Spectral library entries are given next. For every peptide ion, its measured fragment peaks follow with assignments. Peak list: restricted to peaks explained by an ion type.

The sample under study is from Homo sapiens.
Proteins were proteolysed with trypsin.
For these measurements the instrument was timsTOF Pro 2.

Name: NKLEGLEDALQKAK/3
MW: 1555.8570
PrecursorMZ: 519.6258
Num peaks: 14
339.204 24 b3-NH3
346.243 25 y3
456.290 31 y4-H2O
457.279 48 y4-NH3
468.247 23 b4-NH3
542.291 66 b5
587.389 76 y5
592.318 21 y11-H2O(2+)
655.376 65 b6
773.442 100 y7
884.491 41 y8-H2O
902.494 82 y8
1015.574 56 y9
1072.596 25 y10
Reliability: 0.99

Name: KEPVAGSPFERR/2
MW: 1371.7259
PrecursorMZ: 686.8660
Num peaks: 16
258.147 9 b2
355.195 50 b3
454.266 37 b4
513.251 4 b10-NH3(2+)
530.271 3 int. PFER
582.317 16 b6
591.287 32 b11-NH3(2+)
669.352 12 b7
704.365 16 y5
791.400 88 y6
901.448 26 y8-H2O
902.440 49 y8-NH3
919.458 100 y8
1000.511 7 y9-H2O
1018.524 24 y9
1042.513 4 b10
Reliability: 0.98